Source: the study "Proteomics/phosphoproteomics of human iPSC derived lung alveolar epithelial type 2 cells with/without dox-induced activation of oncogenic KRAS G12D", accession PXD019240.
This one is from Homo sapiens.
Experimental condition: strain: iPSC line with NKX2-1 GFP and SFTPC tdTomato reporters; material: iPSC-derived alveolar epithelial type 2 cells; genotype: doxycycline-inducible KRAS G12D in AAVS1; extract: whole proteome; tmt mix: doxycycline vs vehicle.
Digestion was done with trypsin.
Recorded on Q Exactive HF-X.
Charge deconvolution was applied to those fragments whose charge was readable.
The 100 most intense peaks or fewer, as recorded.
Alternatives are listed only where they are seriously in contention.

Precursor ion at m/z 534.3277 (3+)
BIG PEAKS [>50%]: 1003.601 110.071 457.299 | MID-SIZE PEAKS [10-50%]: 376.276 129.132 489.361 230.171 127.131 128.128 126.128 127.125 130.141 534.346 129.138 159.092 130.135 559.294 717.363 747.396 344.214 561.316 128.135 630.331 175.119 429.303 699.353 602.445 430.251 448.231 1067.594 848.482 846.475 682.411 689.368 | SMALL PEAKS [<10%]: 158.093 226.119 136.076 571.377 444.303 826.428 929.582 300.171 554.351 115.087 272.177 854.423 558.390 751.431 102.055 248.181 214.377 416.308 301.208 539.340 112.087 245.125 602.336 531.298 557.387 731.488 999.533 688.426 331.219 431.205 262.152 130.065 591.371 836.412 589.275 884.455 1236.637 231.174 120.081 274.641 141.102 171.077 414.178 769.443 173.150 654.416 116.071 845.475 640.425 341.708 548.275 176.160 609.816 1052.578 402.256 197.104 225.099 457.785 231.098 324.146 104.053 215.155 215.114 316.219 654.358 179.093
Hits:
1) (+229.16)-NIPQSTEILK(+229.16) - very strong, 99%
Modified residues: a TMT 6/10/11-plex tag on the N-terminus and a TMT 6/10/11-plex tag on K10
Matched intensity: 45%
Species: Homo sapiens
Measured neutral mass: 1599.961 Da
What each peak is:
ion	m/z
imm(E)	102.055
reporter ion	126.128
reporter ion	127.125
reporter ion	127.131
reporter ion	128.128
reporter ion	128.135
reporter ion	129.132
reporter ion	129.138
reporter ion	130.135
reporter ion	130.141
tag ion	230.171
tag ion isotope	231.174
a1	316.219
b1	344.214
y1	376.276
a2	429.303
b2	457.299
y2	489.361
b3	554.351
y3	602.445
a4	654.416
b4	682.411
y4	731.488
b5-H2O	751.431
b5	769.443
b7	999.533